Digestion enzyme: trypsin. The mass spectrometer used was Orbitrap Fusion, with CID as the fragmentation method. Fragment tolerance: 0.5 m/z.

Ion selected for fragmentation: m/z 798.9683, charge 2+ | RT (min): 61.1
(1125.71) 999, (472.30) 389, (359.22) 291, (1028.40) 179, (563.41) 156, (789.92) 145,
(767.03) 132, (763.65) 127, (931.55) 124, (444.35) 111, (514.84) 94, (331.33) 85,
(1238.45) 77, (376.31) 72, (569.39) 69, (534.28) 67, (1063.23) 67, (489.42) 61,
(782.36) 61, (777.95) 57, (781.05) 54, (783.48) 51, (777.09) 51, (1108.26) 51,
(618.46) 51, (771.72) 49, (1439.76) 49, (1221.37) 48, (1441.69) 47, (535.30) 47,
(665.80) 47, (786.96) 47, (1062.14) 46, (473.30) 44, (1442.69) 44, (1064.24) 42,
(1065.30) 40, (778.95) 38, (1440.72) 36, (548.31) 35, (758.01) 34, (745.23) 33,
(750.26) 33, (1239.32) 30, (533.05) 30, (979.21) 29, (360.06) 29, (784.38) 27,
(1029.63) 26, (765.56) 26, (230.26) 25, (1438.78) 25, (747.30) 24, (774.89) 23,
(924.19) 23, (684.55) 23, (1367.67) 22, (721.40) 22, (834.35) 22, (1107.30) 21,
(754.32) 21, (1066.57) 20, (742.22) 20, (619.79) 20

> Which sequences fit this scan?
[+229.1629]-ELPPPSEEIK[+229.1629]
Confidence: near certain, 99%

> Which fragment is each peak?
{"376.31": "y1", "489.42": "y2", "618.46": "y3", "931.55": "y6", "514.84": "y7^2", "1125.71": "y8", "563.41": "y8^2", "359.22": "b1", "472.30": "b2", "569.39": "b3", "763.65": "b5", "331.33": "a1", "444.35": "a2", "789.92": "prec-18^2", "360.06": "b1 M+1", "473.30": "b2 M+1"}

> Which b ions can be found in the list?
b1, b2, b3 and b5.